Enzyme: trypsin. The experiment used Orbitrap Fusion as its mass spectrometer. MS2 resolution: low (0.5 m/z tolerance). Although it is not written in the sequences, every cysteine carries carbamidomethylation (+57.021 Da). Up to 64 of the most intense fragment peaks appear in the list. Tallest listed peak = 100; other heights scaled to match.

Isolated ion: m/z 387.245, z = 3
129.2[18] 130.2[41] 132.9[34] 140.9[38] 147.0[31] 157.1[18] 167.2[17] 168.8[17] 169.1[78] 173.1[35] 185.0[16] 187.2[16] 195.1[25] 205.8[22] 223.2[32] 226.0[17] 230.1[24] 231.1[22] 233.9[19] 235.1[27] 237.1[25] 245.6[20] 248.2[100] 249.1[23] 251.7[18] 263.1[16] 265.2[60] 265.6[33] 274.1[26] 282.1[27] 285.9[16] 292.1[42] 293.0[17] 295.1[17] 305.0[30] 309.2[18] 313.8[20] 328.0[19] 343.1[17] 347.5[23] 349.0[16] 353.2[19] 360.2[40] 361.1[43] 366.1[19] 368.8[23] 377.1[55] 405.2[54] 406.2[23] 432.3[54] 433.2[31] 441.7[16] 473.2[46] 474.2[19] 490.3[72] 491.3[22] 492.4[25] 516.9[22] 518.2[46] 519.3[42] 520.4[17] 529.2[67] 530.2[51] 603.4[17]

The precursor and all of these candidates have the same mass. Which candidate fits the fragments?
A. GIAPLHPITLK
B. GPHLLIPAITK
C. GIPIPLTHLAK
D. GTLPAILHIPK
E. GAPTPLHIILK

Option B.

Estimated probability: 99%
Peak labels:
147.0,y1
230.1,y2-H2O
248.2,y2
265.2,y5^2+
274.1,b3-H2O
292.1,b3
361.1,y3
405.2,b4
432.3,y4
518.2,b5
529.2,y5